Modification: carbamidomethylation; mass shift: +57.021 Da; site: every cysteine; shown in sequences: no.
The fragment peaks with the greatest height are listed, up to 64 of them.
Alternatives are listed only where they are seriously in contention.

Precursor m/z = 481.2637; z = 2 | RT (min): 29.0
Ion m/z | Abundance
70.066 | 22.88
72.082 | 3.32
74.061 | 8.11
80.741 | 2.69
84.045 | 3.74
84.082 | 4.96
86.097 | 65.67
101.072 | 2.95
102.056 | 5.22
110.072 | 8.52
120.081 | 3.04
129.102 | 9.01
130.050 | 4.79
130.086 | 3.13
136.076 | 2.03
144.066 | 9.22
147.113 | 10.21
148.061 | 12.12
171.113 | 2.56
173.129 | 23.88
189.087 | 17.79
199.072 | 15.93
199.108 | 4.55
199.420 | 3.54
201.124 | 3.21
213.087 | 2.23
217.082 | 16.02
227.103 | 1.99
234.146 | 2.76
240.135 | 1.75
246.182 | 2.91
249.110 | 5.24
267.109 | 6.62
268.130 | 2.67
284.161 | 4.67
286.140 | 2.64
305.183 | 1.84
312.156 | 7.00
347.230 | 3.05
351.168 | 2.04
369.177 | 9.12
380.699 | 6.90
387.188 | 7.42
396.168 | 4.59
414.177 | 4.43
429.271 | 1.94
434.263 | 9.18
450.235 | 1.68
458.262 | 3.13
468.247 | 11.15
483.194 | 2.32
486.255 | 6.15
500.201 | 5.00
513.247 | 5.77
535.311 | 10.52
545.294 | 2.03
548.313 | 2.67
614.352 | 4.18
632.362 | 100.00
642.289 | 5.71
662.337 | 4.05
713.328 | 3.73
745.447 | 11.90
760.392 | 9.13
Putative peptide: DTLPTSTVK
ID confidence: 99%
Modified residues: none
Monoisotopic mass: 960.5128 Da
Mass error: +0.1 ppm
Source protein: Large ribosomal subunit protein uL14 (rplN, A0A0B7H2R9)
Observed mass: 960.513 Da
Order taken from the database: D1-T2
Peak identities: 147.11 y1, 246.18 y2, 347.23 y3, 434.26 y4, 535.31 y5, 632.36 y6, 745.45 y7, 217.08 b2, 129.10 y1-H2O, 130.09 y1-NH3, 614.35 y6-H2O, 199.07 b2-H2O, 312.16 b3-H2O, 189.09 a2, 171.11 internal PT-CO, 173.13 internal TV-CO, 199.11 internal PT, 201.12 internal TV, 268.13 internal PTS-H2O, 286.14 internal PTS, 387.19 internal PTST, 486.26 internal PTSTV, 70.07 imm(P), 72.08 imm(V), 74.06 imm(T), 84.08 imm(K-NH3), 86.10 imm(L/I)
Likely co-fragmented peptide: HEFVEATE, 2+, precursor 481.22. Ions: 148.06 y1, 249.11 y2, 267.11 b2, 414.18 b3, 513.25 b4, 642.29 b5, 713.33 b6

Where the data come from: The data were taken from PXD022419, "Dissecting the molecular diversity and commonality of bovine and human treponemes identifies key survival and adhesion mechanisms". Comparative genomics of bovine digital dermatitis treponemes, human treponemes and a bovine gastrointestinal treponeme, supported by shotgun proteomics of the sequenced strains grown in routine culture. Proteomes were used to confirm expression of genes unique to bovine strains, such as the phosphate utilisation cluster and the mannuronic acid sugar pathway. Sample details: organism: Treponema phagedenis; material: cell pellet. Proteins were cut into peptides with trypsin. Measured on Q Exactive.